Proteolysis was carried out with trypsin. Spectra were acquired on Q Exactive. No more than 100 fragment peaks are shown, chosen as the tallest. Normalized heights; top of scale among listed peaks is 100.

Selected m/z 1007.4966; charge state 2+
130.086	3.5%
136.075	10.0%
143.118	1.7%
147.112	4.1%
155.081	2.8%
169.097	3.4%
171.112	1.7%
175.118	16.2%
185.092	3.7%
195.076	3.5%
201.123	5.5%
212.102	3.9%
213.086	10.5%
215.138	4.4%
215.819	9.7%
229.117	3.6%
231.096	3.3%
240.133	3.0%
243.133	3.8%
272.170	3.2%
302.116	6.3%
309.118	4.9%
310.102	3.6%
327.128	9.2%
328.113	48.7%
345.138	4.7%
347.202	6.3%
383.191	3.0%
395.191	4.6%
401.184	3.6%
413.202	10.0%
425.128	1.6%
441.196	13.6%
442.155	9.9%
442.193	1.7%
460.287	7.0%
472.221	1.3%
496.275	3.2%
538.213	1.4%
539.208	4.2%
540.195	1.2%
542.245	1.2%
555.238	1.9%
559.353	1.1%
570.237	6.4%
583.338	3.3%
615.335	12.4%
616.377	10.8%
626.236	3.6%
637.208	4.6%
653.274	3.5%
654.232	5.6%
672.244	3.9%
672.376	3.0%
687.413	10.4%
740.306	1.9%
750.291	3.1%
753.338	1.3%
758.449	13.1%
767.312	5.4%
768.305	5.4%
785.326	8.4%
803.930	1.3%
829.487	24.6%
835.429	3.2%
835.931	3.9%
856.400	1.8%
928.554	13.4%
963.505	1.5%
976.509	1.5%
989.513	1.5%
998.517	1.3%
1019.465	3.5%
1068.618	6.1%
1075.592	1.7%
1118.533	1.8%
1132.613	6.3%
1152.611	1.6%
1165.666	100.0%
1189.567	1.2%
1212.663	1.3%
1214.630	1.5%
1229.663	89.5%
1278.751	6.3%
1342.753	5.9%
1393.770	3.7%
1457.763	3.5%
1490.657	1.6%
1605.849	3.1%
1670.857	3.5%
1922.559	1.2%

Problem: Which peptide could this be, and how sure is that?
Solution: ETNPDDLPGMVAASGVLTAR - confident

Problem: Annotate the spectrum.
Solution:
| m/z | ion |
|---|---|
| 143.118 | int VA-CO |
| 155.081 | int PG |
| 171.112 | int VA |
| 175.118 | y1 |
| 201.123 | int DL-CO |
| 212.102 | int NP |
| 213.086 | b2-H2O |
| 215.138 | int LT |
| 229.117 | int DL |
| 231.096 | b2 |
| 327.128 | b3-H2O |
| 328.113 | b3-NH3 |
| 345.138 | b3 |
| 347.202 | y3 |
| 383.191 | int DLPG |
| 441.196 | int PDDL |
| 442.155 | int NPDD |
| 442.193 | b4 |
| 460.287 | y4 |
| 539.208 | b5-H2O |
| 540.195 | b5-NH3 |
| 559.353 | y5 |
| 615.335 | y13^2 |
| 616.377 | y6 |
| 654.232 | b6-H2O |
| 672.244 | b6 |
| 767.312 | b7-H2O |
| 768.305 | b7-NH3 |
| 785.326 | b7 |
| 835.429 | y17^2 |
| 835.931 | y17^2 iso1 |
| 1075.592 | y11 |
| 1132.613 | y12 |
| 1229.663 | y13 |
| 1342.753 | y14 |
| 1457.763 | y15 |